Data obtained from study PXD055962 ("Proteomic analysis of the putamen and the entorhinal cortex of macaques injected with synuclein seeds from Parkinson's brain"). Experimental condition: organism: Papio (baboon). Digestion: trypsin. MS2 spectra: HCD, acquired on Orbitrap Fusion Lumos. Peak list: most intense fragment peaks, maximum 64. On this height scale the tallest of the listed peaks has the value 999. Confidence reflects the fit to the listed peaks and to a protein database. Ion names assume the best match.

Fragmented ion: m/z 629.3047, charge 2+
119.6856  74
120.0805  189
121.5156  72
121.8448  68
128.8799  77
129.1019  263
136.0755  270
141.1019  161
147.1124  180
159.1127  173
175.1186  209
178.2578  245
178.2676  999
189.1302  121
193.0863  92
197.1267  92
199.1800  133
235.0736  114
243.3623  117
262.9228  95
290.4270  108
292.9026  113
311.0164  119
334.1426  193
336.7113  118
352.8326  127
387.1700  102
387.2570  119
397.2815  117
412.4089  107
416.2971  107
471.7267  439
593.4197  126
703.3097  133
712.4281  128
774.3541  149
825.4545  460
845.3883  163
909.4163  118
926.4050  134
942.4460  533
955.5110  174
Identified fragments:
175.12 → y1
703.31 → y6
774.35 → y7
845.39 → y8
942.45 → y9
471.73 → y9++
141.10 → a2
120.08 → imm F
Shortlist: {"APFPAAC[Propionamide]EAPGR": "unlikely"}
Precursor neutral mass: 1256.595 Da